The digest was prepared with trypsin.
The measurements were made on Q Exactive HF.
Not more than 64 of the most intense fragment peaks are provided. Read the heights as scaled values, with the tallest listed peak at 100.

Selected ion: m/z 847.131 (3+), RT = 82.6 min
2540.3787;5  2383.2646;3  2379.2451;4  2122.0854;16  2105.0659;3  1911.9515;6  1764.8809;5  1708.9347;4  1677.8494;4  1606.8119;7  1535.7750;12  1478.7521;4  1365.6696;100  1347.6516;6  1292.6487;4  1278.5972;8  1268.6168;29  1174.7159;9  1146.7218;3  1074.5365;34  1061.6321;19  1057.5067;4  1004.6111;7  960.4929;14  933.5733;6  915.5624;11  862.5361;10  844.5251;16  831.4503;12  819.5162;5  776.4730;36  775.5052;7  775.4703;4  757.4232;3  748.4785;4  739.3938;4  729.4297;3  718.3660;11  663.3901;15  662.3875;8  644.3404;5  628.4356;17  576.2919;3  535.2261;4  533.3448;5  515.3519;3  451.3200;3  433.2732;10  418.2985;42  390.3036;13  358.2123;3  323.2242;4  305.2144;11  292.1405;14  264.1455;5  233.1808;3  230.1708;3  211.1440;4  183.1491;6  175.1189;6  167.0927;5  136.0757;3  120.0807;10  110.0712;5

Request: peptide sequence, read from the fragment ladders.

The precursor has m/z 847.131 and charge 3+, which gives a neutral mass of 2538.371 Da.

y series | from C-terminus | start H2O + H+ (19.018):
y1 175.1189: +156.1011 = R
y? 576.2919: +401.1730 = an unresolved gap
y? 718.3660: +142.0741 = possibly A + A
y? 831.4503: +113.0843 = L/I
y? 960.4929: +129.0426 = E
y? 1074.5365: +114.0436 = N
y? 1268.6168: +194.0803 = H(+57.02)
y? 1365.6696: +97.0528 = P
y? 1478.7521: +113.0825 = L/I
y? 1535.7750: +57.0229 = G
y? 1606.8119: +71.0369 = A
y? 1677.8494: +71.0375 = A
y? 1764.8809: +87.0315 = S
y? 1911.9515: +147.0706 = F
y? 2122.0854: +210.1339 = perhaps L/I + P (order unknown)
Spacing between the final y ion and MH+: 417.29 = L/I with the terminal +304.21

b ions: N-terminus first, starting mass one proton (1.007):
b1 418.2985: +417.2912 = L/I with the terminal +304.21
b2 515.3519: +97.0534 = P
b3 628.4356: +113.0837 = L/I
b4 775.5052: +147.0696 = F
b5 862.5361: +87.0309 = S
b6 933.5733: +71.0372 = A
b7 1004.6111: +71.0378 = A
b8 1061.6321: +57.0210 = G
b9 1174.7159: +113.0838 = L/I
b? 1708.9347: +534.2188 = an unresolved gap

Combined: (+304.21)-LPLFSAAGLPH(+57.02)NEL<gap 142.0741><gap 401.1730>R. These steps give only the mass of each gap. Any L could be I.

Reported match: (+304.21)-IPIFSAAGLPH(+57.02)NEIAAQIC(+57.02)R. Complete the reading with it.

142.0741 Da is AA, whose residues add up to 142.074.
401.1730 Da is QIC(+57.02), whose residues add up to 401.173.
Peptide mass: 2538.370 Da (calculated).

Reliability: fairly high, 90%
Identified fragments: 1365.6696 -> y11 | 418.2985 -> b1 | 1074.5365 -> y9 | 1268.6168 -> y10 | 1061.6321 -> b8 | 628.4356 -> b3 | 2122.0854 -> y19 | 844.5251 -> b5-H2O | 292.1405 -> internal-PH(+57.02) | 960.4929 -> y8 | 390.3036 -> a1 | 831.4503 -> y7 | 1535.7750 -> y13 | 718.3660 -> y6 | 915.5624 -> b6-H2O | 305.2144 -> tag ion | 120.0807 -> imm. F | 862.5361 -> b5 | 1174.7159 -> b9 | 1606.8119 -> y14 | 775.5052 -> b4 | 1004.6111 -> b7 | 175.1189 -> y1 | 933.5733 -> b6 | 1347.6516 -> y11-H2O | 183.1491 -> internal-PI-CO | 1911.9515 -> y17 | 1764.8809 -> y16 | 264.1455 -> internal-PH(+57.02)-CO | 110.0712 -> imm. H | 1708.9347 -> b13 | 1478.7521 -> y12 | 211.1440 -> internal-PI | 1677.8494 -> y15 | 535.2261 -> internal-PH(+57.02)NE | 1057.5067 -> y9-NH3 | 515.3519 -> b2 | 576.2919 -> y4 | 1146.7218 -> a9 | 358.2123 -> internal-PIF | 2105.0659 -> y19-NH3